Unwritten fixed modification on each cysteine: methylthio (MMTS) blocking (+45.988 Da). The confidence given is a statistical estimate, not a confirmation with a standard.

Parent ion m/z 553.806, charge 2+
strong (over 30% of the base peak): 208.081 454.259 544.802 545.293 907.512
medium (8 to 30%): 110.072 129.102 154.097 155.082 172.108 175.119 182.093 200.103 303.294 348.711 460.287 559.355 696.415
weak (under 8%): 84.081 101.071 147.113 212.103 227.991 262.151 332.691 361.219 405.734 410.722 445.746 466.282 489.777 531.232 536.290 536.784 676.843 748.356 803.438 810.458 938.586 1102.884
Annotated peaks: 101.071 a1, 110.072 immonium H, 172.108 a2, 175.119 y1, 182.093 b2-H2O, 200.103 b2, 212.103 internal PN, 262.151 y2, 348.711 y6^2, 361.219 y3, 405.734 y7^2, 445.746 y8-NH3^2, 454.259 y8^2, 460.287 y4, 489.777 y9^2, 531.232 b5-NH3, 544.802 precursor-H2O^2, 545.293 precursor-NH3^2, 559.355 y5, 696.415 y6, 810.458 y7, 907.512 y8
Proposed sequence: QAPNHVVVSR (almost certain)
PTMs: none | Elemental formula: C47H79N17O14 | Calculated mass: 1105.5992 Da | Bond coverage: 9 of 9 | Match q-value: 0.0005 | Stretches of unproven order: none

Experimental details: This one is from Mus musculus. Recorded for this sample: strain: TSGFP trophoblast stem cell line; material: trophoblast stem cells; genotype: Tbl1x-3xFlag overexpression; treatment: PD0325901; dose: 3 µM; extract: anti-FLAG co-immunoprecipitation of nuclear extract, on-bead digest; method: Q Exactive HF. The digesting enzyme was trypsin. Method used for fragmentation: HCD.